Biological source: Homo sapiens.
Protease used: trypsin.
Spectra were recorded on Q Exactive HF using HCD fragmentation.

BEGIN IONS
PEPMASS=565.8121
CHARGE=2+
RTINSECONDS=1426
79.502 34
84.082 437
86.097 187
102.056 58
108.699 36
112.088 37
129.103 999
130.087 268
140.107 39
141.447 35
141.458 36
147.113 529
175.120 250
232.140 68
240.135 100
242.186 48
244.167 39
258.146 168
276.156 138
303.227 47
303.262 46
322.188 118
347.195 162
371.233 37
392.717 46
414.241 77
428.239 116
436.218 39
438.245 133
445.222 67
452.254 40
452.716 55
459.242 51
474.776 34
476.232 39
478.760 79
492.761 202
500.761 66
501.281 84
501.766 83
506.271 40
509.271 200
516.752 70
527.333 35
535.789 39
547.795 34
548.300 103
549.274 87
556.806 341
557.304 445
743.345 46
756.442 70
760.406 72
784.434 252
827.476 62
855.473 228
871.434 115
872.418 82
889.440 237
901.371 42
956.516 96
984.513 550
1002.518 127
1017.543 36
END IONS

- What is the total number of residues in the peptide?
  Number of residues: 9.

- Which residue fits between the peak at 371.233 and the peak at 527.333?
  The gap amounts to 156.100; the matching residue is arginine (R) at residue mass 156.101.

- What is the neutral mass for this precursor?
  Subtract 1.00728 from the m/z and multiply the result by 2: 1129.610 Da.

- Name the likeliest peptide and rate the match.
    LKERQEAEK | near certain

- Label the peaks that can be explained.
  y1-H2O = 129.10 | b8 = 984.51 | y1 = 147.11 | precursor-NH3(2+) = 557.30 | imm K-NH3 = 84.08 | precursor-H2O(2+) = 556.81 | y1-NH3 = 130.09 | b6 = 784.43 | y7 = 889.44 | b7 = 855.47 | b8(2+) = 492.76 | y8(2+) = 509.27 | imm L/I = 86.10 | y2-H2O = 258.15 | y3 = 347.20 | y2 = 276.16 | b7(2+) = 428.24 | y7-H2O = 871.43 | a8 = 956.52 | y7-NH3 = 872.42 | y6 = 760.41 | a6 = 756.44 | y7(2+) = 445.22 | y8-NH3(2+) = 500.76 | a7 = 827.48 | imm E = 102.06 | b2 = 242.19 | b6(2+) = 392.72 | y7-H2O(2+) = 436.22 | y4 = 476.23 | imm R-NH3 = 112.09 | b3 = 371.23 | y8 = 1017.54 | b4 = 527.33

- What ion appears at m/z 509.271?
  m/z 509.271 corresponds to y8(2+), i.e. the last 8 residues (KERQEAEK), charge 2+.

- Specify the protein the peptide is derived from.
  U2 small nuclear ribonucleoprotein A' (SNRPA1, P09661), residues 152 to 160.

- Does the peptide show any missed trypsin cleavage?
  2, C-terminal to K2 and R4.

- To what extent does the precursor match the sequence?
  The theoretical m/z is 565.8118, which gives an error of +0.5 ppm.